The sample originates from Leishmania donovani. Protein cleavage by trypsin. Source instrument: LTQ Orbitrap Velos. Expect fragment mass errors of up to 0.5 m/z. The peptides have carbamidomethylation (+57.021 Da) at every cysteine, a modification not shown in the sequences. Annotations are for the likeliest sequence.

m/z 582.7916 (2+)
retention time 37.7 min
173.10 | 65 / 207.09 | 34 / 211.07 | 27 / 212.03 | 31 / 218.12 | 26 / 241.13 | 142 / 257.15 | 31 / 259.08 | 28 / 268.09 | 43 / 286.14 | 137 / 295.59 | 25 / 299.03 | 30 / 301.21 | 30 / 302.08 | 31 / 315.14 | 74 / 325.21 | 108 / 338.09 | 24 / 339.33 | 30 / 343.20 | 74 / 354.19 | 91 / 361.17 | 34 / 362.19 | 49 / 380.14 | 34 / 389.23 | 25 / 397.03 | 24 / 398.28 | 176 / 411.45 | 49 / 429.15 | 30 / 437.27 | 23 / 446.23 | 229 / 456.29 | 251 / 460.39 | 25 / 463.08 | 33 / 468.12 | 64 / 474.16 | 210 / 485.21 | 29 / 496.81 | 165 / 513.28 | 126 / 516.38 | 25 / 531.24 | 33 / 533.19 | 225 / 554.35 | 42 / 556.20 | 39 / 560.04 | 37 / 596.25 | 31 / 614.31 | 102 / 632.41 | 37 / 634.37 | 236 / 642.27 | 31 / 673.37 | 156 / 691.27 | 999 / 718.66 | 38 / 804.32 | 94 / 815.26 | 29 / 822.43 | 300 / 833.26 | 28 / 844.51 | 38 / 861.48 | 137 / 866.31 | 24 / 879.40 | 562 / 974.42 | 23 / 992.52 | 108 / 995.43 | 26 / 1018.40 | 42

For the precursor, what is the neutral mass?
Take the m/z, subtract 1.00728, multiply what remains by 2, and you get 1163.569 Da.

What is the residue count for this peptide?
Residues: 13.

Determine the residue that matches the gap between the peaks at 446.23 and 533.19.
The peaks are 86.96 apart, matching serine (S) with residue mass 87.03.

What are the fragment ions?
y2 +AK	218.12
y4 +GN	389.23
y5 +G	446.23
y6 +S	533.19
y7 +T	634.37
y8 +G	691.27
y9 +M	822.43
y10 +G	879.40
y11 +L	992.52
y11++	496.81
b2 +TA	173.10
b3 +L	286.14
b4 +G	343.20
b5 +M	474.16
b6 +G	531.24
b7 +T	632.41
b12	1018.40
y5-NH3	429.15
y8-H2O	673.37
y9-H2O	804.32
y10-H2O	861.48
y11-H2O	974.42
b3-H2O	268.09
b4-H2O	325.21
b5-H2O	456.29
b6-H2O	513.28
b7-H2O	614.31

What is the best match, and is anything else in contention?
TALGMGTSGGNAK
Assignment confidence: firm

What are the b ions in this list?
b2, b3, b4, b5, b6, b7 and b12.

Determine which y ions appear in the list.
y2, y4, y5, y6, y7, y8, y9, y10 and y11.

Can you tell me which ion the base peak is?
m/z 691.27, ion y8, the last 8 residues (GTSGGNAK), charge 1+.

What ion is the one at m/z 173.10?
m/z 173.10 is assigned as b2, that is, the first 2 residues (TA), charge 1+.